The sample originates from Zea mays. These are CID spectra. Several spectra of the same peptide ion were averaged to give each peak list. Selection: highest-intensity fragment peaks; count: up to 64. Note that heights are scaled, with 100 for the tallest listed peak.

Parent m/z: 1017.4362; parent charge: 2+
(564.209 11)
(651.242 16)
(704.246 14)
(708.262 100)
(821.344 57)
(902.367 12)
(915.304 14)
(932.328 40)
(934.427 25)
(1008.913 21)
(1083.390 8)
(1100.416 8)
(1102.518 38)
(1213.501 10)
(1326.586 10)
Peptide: VMENDDGGNPALLGSC(cam)NDR (highly likely, 90%)
PTMs: carbamidomethylation on C16 | Share of listed intensity explained: 100% | Order taken from the database: V1-M2, E3-D6, G7-N9, P10-A11, C16-R19
Fragment annotation:
- 708.262: y6
- 821.344: y7
- 932.328: b9
- 1102.518: y10
- 934.427: y8
- 1008.913: precursor-NH3(2+)
- 651.242: y5
- 915.304: b9-NH3
- 704.246: b6
- 902.367: y17(2+)
- 564.209: y4
- 1326.586: b13
- 1213.501: b12
- 1083.390: b11-NH3
- 1100.416: b11